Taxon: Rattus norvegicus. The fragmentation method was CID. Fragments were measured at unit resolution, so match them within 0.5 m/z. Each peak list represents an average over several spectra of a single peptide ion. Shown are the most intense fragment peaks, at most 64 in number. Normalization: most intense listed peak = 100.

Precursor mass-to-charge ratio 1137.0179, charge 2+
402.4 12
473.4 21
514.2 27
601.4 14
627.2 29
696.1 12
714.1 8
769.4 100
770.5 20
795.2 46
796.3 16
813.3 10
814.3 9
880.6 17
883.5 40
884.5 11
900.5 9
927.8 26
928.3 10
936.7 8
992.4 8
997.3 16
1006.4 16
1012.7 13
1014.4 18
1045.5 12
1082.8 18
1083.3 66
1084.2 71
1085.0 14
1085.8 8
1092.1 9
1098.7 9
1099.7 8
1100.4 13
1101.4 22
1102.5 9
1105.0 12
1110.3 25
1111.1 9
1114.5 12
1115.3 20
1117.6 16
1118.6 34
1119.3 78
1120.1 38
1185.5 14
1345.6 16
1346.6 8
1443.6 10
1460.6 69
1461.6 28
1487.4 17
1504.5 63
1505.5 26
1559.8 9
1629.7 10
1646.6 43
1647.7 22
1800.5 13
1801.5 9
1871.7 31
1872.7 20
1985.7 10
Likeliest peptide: C(+39.99)QEILSVDC(+57.02)STNNPAQANLR
P(correct): 99%
Close rivals: n/a
Cleavages seen: 14 of 19 | Source protein: Clusterin (Clu, P05371) | Protein's organism: Rattus norvegicus | Residues whose order the peaks leave open: C1-I4, P14-A15, L19-R20
Fragment annotation: y3 402.4, y4 473.4, b4 514.2, y5 601.4, b5 627.2, b6-H2O 696.1, b6 714.1, y7 769.4, y7 isotope 770.5, b7-H2O 795.2, b7 813.3, y16++ 880.6, y8 883.5, y8 isotope 884.5, a8 900.5, b8 928.3, y9 997.3, y10 1098.7, y11 1185.5, y12 1345.6, y12 isotope 1346.6, y13-NH3 1443.6, y13 1460.6, y13 isotope 1461.6, b13-NH3 1487.4, b13 1504.5, b13 isotope 1505.5, y14 1559.8, y15-NH3 1629.7, y15 1646.6, y15 isotope 1647.7, b16 1800.5, b16 isotope 1801.5, b17 1871.7, b18 1985.7